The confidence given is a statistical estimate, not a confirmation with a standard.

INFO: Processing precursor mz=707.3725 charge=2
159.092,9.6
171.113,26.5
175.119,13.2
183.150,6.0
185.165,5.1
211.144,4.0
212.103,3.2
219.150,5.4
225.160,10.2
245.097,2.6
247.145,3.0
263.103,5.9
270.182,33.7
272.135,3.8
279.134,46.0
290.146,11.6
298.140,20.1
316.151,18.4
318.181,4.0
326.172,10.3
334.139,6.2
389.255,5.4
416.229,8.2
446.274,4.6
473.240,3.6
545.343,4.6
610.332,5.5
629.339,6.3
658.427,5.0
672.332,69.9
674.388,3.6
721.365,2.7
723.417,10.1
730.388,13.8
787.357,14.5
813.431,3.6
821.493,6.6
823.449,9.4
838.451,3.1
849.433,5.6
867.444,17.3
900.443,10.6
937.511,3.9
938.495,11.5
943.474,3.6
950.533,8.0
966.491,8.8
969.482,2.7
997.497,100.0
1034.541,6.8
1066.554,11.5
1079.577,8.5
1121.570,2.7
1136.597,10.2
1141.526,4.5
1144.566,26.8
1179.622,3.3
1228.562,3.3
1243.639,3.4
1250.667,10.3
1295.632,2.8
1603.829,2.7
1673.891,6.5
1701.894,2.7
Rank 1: VAVFPLDPAVDDR
Confidence: 0.99
PTMs: none | Chemical formula: C64H100N16O20 | Mass error: +0.3 ppm | Explained intensity: 50% | Backbone bonds with an ion: 8 of 12 | Organism: Streptomyces rimosus | Neutral mass: 1412.730 Da
Peaks accounted for:
159.092,9.6 unknown
171.113,26.5 b2
175.119,13.2 y1
183.150,6.0 internal PL-28
185.165,5.1 unknown
211.144,4.0 internal PL
212.103,3.2 unknown
219.150,5.4 internal VF-28
225.160,10.2 unknown
245.097,2.6 unknown
247.145,3.0 internal VF
263.103,5.9 unknown
270.182,33.7 b3
272.135,3.8 y2-18
279.134,46.0 unknown
290.146,11.6 y2
298.140,20.1 unknown
316.151,18.4 unknown
318.181,4.0 internal AVF
326.172,10.3 internal PLD
334.139,6.2 unknown
389.255,5.4 unknown
416.229,8.2 unknown
446.274,4.6 unknown
473.240,3.6 internal FPLD
545.343,4.6 unknown
610.332,5.5 unknown
629.339,6.3 unknown
658.427,5.0 unknown
672.332,69.9 y6
674.388,3.6 unknown
721.365,2.7 unknown
723.417,10.1 unknown
730.388,13.8 unknown
787.357,14.5 y7
813.431,3.6 unknown
821.493,6.6 unknown
823.449,9.4 unknown
838.451,3.1 unknown
849.433,5.6 unknown
867.444,17.3 unknown
900.443,10.6 y8
937.511,3.9 unknown
938.495,11.5 unknown
943.474,3.6 unknown
950.533,8.0 unknown
966.491,8.8 unknown
969.482,2.7 unknown
997.497,100.0 y9
1034.541,6.8 unknown
1066.554,11.5 unknown
1079.577,8.5 unknown
1121.570,2.7 unknown
1136.597,10.2 unknown
1141.526,4.5 unknown
1144.566,26.8 y10
1179.622,3.3 unknown
1228.562,3.3 unknown
1243.639,3.4 y11
1250.667,10.3 unknown
1295.632,2.8 unknown
1603.829,2.7 unknown
1673.891,6.5 unknown
1701.894,2.7 unknown

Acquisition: Taxonomy: Streptomyces rimosus subsp. rimosus. Recorded for this sample: material: cells. Proteolysis: trypsin. Spectra from Q Exactive HF. Where isotope peaks gave a fragment's charge, it was converted to its singly charged m/z.